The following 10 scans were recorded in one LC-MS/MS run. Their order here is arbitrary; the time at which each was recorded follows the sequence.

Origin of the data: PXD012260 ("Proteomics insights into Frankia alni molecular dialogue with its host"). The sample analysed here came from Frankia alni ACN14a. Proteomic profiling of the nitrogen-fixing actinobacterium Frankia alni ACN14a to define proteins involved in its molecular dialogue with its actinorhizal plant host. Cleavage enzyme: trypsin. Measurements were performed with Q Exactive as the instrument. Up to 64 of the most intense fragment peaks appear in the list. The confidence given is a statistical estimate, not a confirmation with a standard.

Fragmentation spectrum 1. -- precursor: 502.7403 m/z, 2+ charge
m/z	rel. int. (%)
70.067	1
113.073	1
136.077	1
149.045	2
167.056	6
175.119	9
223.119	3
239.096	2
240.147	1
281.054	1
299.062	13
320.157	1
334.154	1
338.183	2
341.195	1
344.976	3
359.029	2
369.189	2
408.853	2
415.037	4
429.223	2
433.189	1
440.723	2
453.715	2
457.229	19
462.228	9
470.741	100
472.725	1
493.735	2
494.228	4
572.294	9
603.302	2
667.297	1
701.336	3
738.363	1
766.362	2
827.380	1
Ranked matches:
1. M[Oxidation]REPHYR (prob. 99%)
Annotated peaks:
- immonium P, 70.067
- immonium Y, 136.077
- y1+, 175.119
- b2-CH4SO+, 240.147
- b5++, 334.154
- y2+, 338.183
- b3-CH4SO+, 369.189
- y6++, 429.223
- b3+, 433.189
- y3-H2O+, 457.229
- prec-CH4SO++, 470.741
- prec-H2O++, 493.735
- prec-NH3++, 494.228
- y4+, 572.294
- b5-CH4SO+, 603.302
- b5+, 667.297
- y5+, 701.336
- b6-CH4SO+, 766.362
tR = 5.1 min

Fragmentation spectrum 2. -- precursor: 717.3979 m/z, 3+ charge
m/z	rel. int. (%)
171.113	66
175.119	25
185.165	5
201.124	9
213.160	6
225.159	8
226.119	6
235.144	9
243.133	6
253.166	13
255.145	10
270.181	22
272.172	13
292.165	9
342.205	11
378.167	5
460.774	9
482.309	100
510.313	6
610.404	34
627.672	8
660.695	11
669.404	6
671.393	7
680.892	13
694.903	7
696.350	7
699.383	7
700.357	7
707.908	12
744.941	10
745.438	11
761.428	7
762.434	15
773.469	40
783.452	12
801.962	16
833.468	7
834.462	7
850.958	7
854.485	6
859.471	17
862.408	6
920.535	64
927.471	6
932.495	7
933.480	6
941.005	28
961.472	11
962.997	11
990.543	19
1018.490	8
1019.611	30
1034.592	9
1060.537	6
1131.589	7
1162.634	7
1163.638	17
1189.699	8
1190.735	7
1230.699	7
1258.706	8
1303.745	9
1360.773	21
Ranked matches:
1. AVVYDNKGNGLVFYKPLPR (prob. 99%)
Annotated peaks:
- b2+, 171.113
- y1+, 175.119
- internal LV-CO, 185.165
- internal LV, 213.160
- y2-NH3+, 255.145
- b3+, 270.181
- y2+, 272.172
- internal YK, 292.165
- internal VYD, 378.167
- y7++, 460.774
- y4+, 482.309
- y8++, 510.313
- y5+, 610.404
- y16+++, 627.672
- y17+++, 660.695
- y12++, 680.892
- y13++, 744.941
- y13++ 13C, 745.438
- y6+, 773.469
- y14++, 801.962
- y15-NH3++, 850.958
- y15++, 859.471
- y7+, 920.535
- y16-NH3++, 932.495
- a9+, 933.480
- y16++, 941.005
- b9+, 961.472
- y17++, 990.543
- b10+, 1018.490
- y8+, 1019.611
- b11+, 1131.589
- y10+, 1189.699
- y11+, 1303.745
- y12+, 1360.773
tR = 40.2 min

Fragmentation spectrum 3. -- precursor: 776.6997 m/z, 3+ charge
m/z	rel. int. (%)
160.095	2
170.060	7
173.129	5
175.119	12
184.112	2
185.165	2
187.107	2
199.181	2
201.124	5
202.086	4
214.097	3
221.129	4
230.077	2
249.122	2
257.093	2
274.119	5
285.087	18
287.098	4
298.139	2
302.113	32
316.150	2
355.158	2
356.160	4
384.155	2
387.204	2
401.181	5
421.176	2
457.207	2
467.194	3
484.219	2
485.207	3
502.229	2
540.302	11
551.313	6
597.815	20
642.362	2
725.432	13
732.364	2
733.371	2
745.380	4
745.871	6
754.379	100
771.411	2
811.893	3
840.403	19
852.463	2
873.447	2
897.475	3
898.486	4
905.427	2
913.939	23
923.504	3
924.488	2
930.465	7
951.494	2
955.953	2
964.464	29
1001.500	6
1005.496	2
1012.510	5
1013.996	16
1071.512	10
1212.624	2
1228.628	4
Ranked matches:
1. WDVTFGDPTDDRASSYQVLR (prob. 99%)
Annotated peaks:
- internal VT-CO, 173.129
- y1+, 175.119
- internal VT, 201.124
- internal TF-CO, 221.129
- internal TF, 249.122
- a2+, 274.119
- internal DVT-H2O, 298.139
- b2+, 302.113
- internal DVT, 316.150
- b3+, 401.181
- b4-H2O+, 484.219
- b4+, 502.229
- y9++, 540.302
- y10++, 597.815
- y13-H2O++, 745.380
- y13-NH3++, 745.871
- y13++, 754.379
- y14++, 811.893
- y15++, 840.403
- y7+, 852.463
- y16-NH3++, 905.427
- y16++, 913.939
- y8+, 923.504
- y17-NH3++, 955.953
- y17++, 964.464
- y18++, 1013.996
- y19++, 1071.512
tR = 52.8 min

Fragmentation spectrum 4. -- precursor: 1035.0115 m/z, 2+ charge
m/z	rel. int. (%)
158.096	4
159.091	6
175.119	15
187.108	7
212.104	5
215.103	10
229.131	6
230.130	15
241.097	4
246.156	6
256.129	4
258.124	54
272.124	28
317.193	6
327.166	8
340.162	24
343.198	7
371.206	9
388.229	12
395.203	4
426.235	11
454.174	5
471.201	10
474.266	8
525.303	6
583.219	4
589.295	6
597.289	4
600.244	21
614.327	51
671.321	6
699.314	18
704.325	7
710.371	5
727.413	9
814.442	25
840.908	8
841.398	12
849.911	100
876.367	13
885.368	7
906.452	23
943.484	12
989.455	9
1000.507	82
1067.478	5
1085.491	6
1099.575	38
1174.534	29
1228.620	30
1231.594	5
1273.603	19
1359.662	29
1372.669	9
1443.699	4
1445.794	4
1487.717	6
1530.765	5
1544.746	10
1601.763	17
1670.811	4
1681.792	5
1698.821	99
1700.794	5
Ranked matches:
1. WALPGGQMEVGESLPEAAAR (prob. 99%)
Annotated peaks:
- immonium W, 159.091
- y1+, 175.119
- internal PGG, 212.104
- y2-NH3+, 229.131
- a2+, 230.130
- y2+, 246.156
- b2+, 258.124
- internal EAA, 272.124
- y3+, 317.193
- internal PGGQ, 340.162
- b3+, 371.206
- y4+, 388.229
- internal PGGQM, 471.201
- internal PGGQME, 600.244
- y6+, 614.327
- y7+, 727.413
- y8+, 814.442
- y17-H2O++, 840.908
- b8+, 841.398
- y17++, 849.911
- y18++, 906.452
- y9+, 943.484
- y10+, 1000.507
- y11+, 1099.575
- y12+, 1228.620
- y13+, 1359.662
- y14+, 1487.717
- y15+, 1544.746
- y16+, 1601.763
- b16+, 1681.792
- y17+, 1698.821
tR = 54.3 min

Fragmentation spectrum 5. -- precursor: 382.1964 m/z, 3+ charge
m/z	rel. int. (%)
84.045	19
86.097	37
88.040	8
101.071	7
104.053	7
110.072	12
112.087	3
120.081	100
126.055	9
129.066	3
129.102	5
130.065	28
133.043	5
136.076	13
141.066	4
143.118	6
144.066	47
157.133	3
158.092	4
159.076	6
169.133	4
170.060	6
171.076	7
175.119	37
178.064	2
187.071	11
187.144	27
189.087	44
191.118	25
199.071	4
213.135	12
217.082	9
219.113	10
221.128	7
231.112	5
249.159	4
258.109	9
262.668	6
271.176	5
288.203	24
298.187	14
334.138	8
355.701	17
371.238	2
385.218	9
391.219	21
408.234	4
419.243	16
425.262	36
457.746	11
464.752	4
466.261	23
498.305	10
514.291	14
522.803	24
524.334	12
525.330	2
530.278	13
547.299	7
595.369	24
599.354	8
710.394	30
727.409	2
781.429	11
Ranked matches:
1. DTFADAVHLR (prob. 99%)
Annotated peaks:
- immonium L/I, 86.097
- a1+, 88.040
- immonium H, 110.072
- immonium R-NH3, 112.087
- immonium F, 120.081
- y1-NH3+, 158.092
- internal AD-CO, 159.076
- y1+, 175.119
- internal AD, 187.071
- a2+, 189.087
- internal FA-CO, 191.118
- b2-H2O+, 199.071
- y3++, 213.135
- b2+, 217.082
- internal FA, 219.113
- internal ADA, 258.109
- y4++, 262.668
- y2-NH3+, 271.176
- y2+, 288.203
- y5++, 298.187
- internal FAD, 334.138
- y6++, 355.701
- y7++, 391.219
- y3-NH3+, 408.234
- y3+, 425.262
- y8++, 464.752
- y4+, 524.334
- y5+, 595.369
- y6+, 710.394
- y7+, 781.429
Probably co-isolated: TLRLDQMIR (3+, m/z 382.55): b3+ 371.238, y3+ 419.243, y4+ 547.299, b5+ 599.354, b6+ 727.409
tR = 40.0 min

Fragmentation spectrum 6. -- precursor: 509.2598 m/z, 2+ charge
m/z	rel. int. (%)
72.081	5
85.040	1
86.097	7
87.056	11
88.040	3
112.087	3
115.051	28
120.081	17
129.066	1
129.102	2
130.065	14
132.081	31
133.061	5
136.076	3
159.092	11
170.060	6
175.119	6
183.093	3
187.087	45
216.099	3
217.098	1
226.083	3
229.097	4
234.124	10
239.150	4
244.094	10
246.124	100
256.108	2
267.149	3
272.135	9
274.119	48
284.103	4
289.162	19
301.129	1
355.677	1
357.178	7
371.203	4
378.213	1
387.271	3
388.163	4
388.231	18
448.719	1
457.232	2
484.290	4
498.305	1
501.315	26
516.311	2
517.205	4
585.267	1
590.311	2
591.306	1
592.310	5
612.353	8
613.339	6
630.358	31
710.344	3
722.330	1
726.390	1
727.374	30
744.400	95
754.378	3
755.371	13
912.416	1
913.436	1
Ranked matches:
1. SWNELVRN (prob. 99%)
Annotated peaks:
- immonium V, 72.081
- immonium L/I, 86.097
- immonium N, 87.056
- immonium R-NH3, 112.087
- y1-H2O+, 115.051
- y1+, 133.061
- immonium W, 159.092
- internal NE-CO, 216.099
- internal NE-H2O, 226.083
- internal NE, 244.094
- a2+, 246.124
- b2-H2O+, 256.108
- y2-NH3+, 272.135
- b2+, 274.119
- y2+, 289.162
- internal WN, 301.129
- internal NEL, 357.178
- y3-NH3+, 371.203
- b3+, 388.163
- y3+, 388.231
- y7-NH3++, 457.232
- y4-NH3+, 484.290
- internal ELVR, 498.305
- y4+, 501.315
- b4+, 517.205
- y5-H2O+, 612.353
- y5+, 630.358
- y6-H2O+, 726.390
- y6-NH3+, 727.374
- y6+, 744.400
tR = 36.4 min

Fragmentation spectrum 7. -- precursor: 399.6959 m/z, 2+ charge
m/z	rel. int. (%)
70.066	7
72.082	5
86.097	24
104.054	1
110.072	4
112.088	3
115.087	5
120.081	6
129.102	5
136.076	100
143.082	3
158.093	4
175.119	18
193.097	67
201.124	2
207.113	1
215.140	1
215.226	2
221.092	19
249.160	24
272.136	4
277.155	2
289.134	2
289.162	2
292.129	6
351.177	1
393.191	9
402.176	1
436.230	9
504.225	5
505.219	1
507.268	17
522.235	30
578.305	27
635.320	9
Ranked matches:
1. GYAAFNR (prob. 90%)
Annotated peaks:
- immonium R-NH3, 112.088
- internal AA-CO, 115.087
- immonium F, 120.081
- immonium Y, 136.076
- internal AA, 143.082
- y1-NH3+, 158.093
- y1+, 175.119
- a2+, 193.097
- b2+, 221.092
- y2-NH3+, 272.136
- y2+, 289.162
- b3+, 292.129
- y3+, 436.230
- y4+, 507.268
- y5+, 578.305
tR = 23.5 min

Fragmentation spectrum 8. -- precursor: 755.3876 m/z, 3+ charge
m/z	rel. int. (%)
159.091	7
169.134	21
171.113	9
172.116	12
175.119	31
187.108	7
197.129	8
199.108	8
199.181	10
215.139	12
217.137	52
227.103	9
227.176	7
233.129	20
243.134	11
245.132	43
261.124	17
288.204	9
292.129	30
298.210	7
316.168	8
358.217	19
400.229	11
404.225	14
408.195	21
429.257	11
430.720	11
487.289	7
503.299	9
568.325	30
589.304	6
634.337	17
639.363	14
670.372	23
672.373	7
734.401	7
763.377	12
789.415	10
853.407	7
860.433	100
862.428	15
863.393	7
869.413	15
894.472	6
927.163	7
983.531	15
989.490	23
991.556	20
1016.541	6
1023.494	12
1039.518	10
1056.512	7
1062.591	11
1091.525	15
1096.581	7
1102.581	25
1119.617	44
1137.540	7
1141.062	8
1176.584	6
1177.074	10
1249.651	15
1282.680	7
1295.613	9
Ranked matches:
1. LMIIAPTGTAGTNYPEMVASAR (prob. 99%)
Annotated peaks:
- y1+, 175.119
- a2+, 217.137
- b2+, 245.132
- b3+, 358.217
- y4+, 404.225
- internal MIIA, 429.257
- y8++, 430.720
- y5+, 503.299
- y6+, 634.337
- y7+, 763.377
- y17-NH3++, 853.407
- y8+, 860.433
- y9+, 1023.494
- y10+, 1137.540
- y12+, 1295.613
tR = 54.5 min

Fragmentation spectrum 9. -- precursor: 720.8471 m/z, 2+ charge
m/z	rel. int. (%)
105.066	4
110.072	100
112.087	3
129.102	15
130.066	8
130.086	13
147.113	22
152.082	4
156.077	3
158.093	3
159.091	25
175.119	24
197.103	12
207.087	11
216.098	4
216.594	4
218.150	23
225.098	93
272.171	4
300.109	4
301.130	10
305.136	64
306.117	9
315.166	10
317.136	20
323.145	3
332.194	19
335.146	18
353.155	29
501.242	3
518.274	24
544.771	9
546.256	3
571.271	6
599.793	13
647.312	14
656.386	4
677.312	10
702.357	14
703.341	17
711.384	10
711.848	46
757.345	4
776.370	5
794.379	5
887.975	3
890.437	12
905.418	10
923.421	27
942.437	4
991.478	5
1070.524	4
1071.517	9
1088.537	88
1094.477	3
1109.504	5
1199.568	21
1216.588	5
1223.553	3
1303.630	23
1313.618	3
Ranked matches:
1. HSQPTGSVEWNAK (prob. 99%)
Annotated peaks:
- immonium H, 110.072
- y1-H2O+, 129.102
- y1-NH3+, 130.086
- y1+, 147.113
- immonium W, 159.091
- a2+, 197.103
- b2-H2O+, 207.087
- internal SQ, 216.098
- y2+, 218.150
- b2+, 225.098
- internal WN, 301.130
- y3-NH3+, 315.166
- y3+, 332.194
- b3-H2O+, 335.146
- b3+, 353.155
- y4-NH3+, 501.242
- y4+, 518.274
- y10++, 544.771
- b10-H2O++, 546.256
- internal PTGSVE, 571.271
- y11-H2O++, 599.793
- y5+, 647.312
- prec-H2O++, 711.848
- b8-H2O+, 776.370
- b8+, 794.379
- y8+, 890.437
- b9-H2O+, 905.418
- b9+, 923.421
- y9+, 991.478
- y10-H2O+, 1070.524
- y10-NH3+, 1071.517
- y10+, 1088.537
- b10+, 1109.504
- y11-NH3+, 1199.568
- y11+, 1216.588
- b11+, 1223.553
- y12+, 1303.630
tR = 20.4 min

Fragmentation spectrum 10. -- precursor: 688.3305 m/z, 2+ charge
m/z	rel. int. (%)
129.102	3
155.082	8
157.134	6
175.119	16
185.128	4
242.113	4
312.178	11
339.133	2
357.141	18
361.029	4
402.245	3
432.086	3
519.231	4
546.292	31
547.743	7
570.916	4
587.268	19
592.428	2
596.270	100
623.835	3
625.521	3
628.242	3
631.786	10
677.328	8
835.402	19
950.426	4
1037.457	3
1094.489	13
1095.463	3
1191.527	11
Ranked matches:
1. IAPGSDGTMPHHR (prob. 99%)
Annotated peaks:
- internal PG, 155.082
- a2+, 157.134
- y1+, 175.119
- b2+, 185.128
- internal PGS, 242.113
- y2+, 312.178
- internal PGSD, 357.141
- y9++, 519.231
- y4+, 546.292
- y10++, 547.743
- y11-H2O++, 587.268
- y11++, 596.270
- y12++, 631.786
- y5+, 677.328
- y7+, 835.402
- y8+, 950.426
- y9+, 1037.457
- y10+, 1094.489
- y11+, 1191.527
tR = 12.0 min